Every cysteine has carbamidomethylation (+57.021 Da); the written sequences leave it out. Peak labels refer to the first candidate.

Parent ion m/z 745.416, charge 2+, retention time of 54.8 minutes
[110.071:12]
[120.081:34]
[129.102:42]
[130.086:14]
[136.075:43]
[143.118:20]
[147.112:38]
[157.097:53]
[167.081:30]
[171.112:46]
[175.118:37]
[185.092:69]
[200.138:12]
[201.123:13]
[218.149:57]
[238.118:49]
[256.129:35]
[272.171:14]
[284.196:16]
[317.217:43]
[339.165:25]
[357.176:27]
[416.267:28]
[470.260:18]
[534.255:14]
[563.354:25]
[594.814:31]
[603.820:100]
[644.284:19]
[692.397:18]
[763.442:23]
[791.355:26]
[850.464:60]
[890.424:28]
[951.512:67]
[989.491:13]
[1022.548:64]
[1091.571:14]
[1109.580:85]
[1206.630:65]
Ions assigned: 120.081: imm(F); 129.102: y1-H2O; 130.086: y1-NH3; 143.118: a2; 147.112: y1; 157.097: int(PS-CO); 167.081: int(PS-H2O); 171.112: b2; 185.092: int(PS); 200.138: y2-H2O; 201.123: y2-NH3; 218.149: y2; 238.118: int(PSA-H2O); 256.129: int(PSA); 284.196: b3; 317.217: y3; 357.176: int(PSAT); 563.354: y5; 594.814: y12-H2O++; 603.820: y12++; 692.397: y6; 850.464: y8; 951.512: y9; 1022.548: y10; 1091.571: y11-H2O; 1109.580: y11; 1206.630: y12
Candidates, best first:
* LGLPSATSAEFVVAK (0.99)
Chemical formula: C68H112N16O21; Intensity explained: 79%; Cleavages seen: 11 of 14; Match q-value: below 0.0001; From protein: Regulatory proteasome non-atpase subunit 3 (RPN3, B7FPP8); Organism: Phaeodactylum tricornutum

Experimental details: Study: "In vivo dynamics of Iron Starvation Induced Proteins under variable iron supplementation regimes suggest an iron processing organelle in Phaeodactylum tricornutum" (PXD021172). The origin of the sample is Phaeodactylum tricornutum. Sample conditions: material: cells. The peptides result from digestion with trypsin. The spectra were recorded on Q Exactive Plus.